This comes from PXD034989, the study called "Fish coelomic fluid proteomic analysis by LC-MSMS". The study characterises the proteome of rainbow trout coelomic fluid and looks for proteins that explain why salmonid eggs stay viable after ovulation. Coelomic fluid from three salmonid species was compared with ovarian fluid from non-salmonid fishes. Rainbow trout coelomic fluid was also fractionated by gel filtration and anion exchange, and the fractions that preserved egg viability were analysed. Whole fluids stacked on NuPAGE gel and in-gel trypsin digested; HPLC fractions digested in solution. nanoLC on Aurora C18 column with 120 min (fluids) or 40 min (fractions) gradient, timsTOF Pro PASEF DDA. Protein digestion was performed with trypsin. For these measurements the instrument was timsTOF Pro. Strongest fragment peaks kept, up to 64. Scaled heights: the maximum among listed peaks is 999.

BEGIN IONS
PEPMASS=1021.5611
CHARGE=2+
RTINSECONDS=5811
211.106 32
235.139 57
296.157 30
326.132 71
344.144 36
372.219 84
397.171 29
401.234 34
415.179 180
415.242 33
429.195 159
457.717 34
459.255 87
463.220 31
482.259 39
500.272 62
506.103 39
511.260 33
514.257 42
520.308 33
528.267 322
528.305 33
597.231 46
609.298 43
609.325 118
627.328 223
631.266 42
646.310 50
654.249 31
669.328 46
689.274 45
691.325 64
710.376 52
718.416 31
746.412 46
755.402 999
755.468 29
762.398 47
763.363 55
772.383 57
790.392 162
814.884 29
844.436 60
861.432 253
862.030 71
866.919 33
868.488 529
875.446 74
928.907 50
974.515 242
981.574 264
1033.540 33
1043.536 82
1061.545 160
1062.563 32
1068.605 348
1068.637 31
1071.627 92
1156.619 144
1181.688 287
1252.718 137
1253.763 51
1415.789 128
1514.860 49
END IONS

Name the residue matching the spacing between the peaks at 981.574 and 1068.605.
Between the peaks lies a gap of 87.031, matching serine (S), for which the residue mass is 87.032.

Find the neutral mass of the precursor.
The m/z less the proton mass (1.00728), all multiplied by 2, is 2041.108 Da.

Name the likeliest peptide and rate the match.
EVDAIVYALSLLPQASPQK
Certainty: confident, 99%

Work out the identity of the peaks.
{"b2-H2O": 211.106, "b3-H2O": 326.132, "b3": 344.144, "y3": 372.219, "b4-H2O": 397.171, "b4": 415.179, "y4": 459.255, "a5": 500.272, "b5": 528.267, "internal PQASPQ": 609.298, "b6-H2O": 609.325, "b6": 627.328, "y7": 755.402, "a7": 762.398, "b7-H2O": 772.383, "b7": 790.392, "b8": 861.432, "y8": 868.488, "b9": 974.515, "y9": 981.574, "b10-H2O": 1043.536, "b10": 1061.545, "y10": 1068.605, "b11-H2O": 1156.619, "y11": 1181.688, "y12": 1252.718, "y13": 1415.789, "y14": 1514.860}

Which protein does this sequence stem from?
Apolipoprotein B-100 (apoba, A0A6P6R9U7, Carassius auratus), residues 400 to 418; it is shared, with other genes numbering 1.

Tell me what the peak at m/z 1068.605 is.
The ion y10 gives the peak at m/z 1068.605; it corresponds to the last 10 residues (SLLPQASPQK), charge 1+.

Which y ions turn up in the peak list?
y3, y4, y7, y8, y9, y10, y11, y12, y13 and y14.